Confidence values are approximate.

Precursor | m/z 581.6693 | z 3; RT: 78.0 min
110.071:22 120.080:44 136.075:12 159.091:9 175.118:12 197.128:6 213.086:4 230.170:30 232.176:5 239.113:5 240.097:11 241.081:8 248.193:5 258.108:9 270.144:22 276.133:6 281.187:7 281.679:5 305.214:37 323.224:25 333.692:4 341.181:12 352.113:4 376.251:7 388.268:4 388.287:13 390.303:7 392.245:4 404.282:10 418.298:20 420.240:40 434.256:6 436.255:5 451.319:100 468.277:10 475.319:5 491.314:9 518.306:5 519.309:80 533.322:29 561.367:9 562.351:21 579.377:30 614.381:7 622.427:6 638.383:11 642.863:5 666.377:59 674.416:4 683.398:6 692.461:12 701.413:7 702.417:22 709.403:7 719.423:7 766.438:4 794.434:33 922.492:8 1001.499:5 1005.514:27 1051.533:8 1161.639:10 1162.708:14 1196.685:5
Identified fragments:
y1 +K(tmtpro) 451.319
y2 +Q 579.377
y3 +I 692.461
b1 +(tmtpro)-D 420.240
b2 +V 519.309
b3 +F 666.377
b4 +Q 794.434
b5 +Q 922.492
b6 +E 1051.533
y2-H2O 561.367
y2-NH3 562.351
y2-NH3 2+ 281.679
a1 392.245
a2 491.314
a3 638.383
a4 766.438
internal-QE-H2O 240.097
internal-QE 258.108
internal-FQ 276.133
imm(F) 120.080
cleaved tag 305.214
Sequences that fit:
- (tmtpro)-DVFQQEIQK(tmtpro) | 99%
Mods: a TMTpro tag on the N-terminus and a TMTpro tag on K9
Formula: C66[13C]14H129N15[15N]4O23
Theoretical neutral mass: 1741.9860 Da
Error: +0.1 ppm
Backbone bonds with an ion: 8 of 8
Taxon: Mus musculus
Measured neutral mass: 1741.986 Da

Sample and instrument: The sample was sourced from Mus musculus. Proteins were cut into peptides with trypsin. Instrument: Orbitrap Fusion Lumos.